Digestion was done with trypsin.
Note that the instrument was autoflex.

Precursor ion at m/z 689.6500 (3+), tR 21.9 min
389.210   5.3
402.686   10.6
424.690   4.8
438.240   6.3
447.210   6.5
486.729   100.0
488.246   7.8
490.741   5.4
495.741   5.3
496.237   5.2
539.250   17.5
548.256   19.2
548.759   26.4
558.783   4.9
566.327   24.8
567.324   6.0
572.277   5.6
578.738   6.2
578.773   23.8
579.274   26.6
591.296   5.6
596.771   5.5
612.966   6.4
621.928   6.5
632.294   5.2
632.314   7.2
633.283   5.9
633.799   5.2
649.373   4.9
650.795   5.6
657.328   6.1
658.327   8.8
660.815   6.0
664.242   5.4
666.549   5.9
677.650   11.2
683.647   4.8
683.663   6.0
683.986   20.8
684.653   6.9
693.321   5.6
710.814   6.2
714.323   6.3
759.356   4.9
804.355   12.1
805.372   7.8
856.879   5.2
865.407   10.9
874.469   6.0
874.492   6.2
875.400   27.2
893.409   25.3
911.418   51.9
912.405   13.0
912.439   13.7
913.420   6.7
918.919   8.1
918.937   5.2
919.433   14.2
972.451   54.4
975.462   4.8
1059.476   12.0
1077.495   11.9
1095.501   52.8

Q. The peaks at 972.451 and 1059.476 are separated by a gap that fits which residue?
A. That is a gap of 87.025, so it matches serine (S) (residue mass 87.032).

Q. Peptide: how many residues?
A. Length: 20 residues.

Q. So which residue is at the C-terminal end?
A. Residue: lysine (K).

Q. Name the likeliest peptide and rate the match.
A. ETPRPEGGSPSPAGT[Phospho]PPQPK (very high)

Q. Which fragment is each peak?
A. 389.210 y8-98^2, 402.686 y7^2, 447.210 b9-18^2, 486.729 y9^2, 495.741 b10-18^2, 496.237 b10-17^2, 539.250 b11-18^2, 548.256 b11^2, 566.327 y5, 578.773 y11^2, 579.274 y11^2 iso1, 632.294 b13^2, 649.373 y6-98, 650.795 y13^2, 660.815 b14^2, 683.647 precursor-18^3, 683.986 precursor-17^3, 693.321 b6-17, 804.355 y7, 874.469 y9-98, 875.400 y8, 893.409 b9-18, 911.418 b9, 912.405 b18^2, 918.937 y18^2, 972.451 y9, 1059.476 y10, 1077.495 b11-18, 1095.501 b11

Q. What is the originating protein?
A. Junctophilin-2 (JPH2, Q9BR39), residues 476 to 495.

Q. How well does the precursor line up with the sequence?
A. A theoretical m/z of 689.6563 puts the error at -9.1 ppm.